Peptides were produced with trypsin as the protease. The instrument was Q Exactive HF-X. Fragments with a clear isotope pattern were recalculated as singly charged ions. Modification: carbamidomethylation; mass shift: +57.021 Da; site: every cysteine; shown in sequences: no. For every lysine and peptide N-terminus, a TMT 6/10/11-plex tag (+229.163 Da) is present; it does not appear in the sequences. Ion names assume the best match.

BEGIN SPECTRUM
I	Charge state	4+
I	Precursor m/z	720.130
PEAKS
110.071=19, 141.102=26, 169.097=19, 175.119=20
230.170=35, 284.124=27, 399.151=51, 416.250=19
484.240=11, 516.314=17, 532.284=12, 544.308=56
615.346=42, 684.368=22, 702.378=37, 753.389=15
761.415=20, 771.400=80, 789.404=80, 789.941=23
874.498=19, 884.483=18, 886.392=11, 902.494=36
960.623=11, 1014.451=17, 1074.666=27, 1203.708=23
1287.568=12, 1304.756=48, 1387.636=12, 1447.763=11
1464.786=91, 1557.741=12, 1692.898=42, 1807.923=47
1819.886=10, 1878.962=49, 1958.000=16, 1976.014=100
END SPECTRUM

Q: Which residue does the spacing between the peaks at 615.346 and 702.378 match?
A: A gap of 87.032 fits serine (S), residue mass 87.032.

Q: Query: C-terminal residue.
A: It is arginine (R).

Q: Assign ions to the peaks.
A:
175.119,y1 +R
960.623,y6
1074.666,y7 +N
1203.708,y8 +E
1304.756,y9 +T
1464.786,y10 +C
1692.898,y12 +DL
1807.923,y13 +D
1878.962,y14 +A
1976.014,y15 +P
416.250,b1 +W
544.308,b2 +Q
615.346,b3 +A
702.378,b4 +S
789.404,b5 +S
902.494,b6 +L
1447.763,y10-NH3
1958.000,y15-H2O
684.368,b4-H2O
771.400,b5-H2O
884.483,b6-H2O
516.314,a2
761.415,a5
874.498,a6
141.102,int. PA-CO
169.097,int. PA
284.124,int. PAD
399.151,int. PADD
230.170,whole tag

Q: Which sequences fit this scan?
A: WQASSLPADDLCTENAIMLKR (0.99)

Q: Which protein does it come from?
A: Cytoplasmic dynein 1 heavy chain 1 (DYNC1H1, Q14204), residues 3562 to 3582.

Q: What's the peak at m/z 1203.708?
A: m/z: 1203.708 | Ion: y8 | Description: the last 8 residues (ENAIMLKR), charge 1+

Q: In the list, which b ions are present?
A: b1, b2, b3, b4, b5 and b6.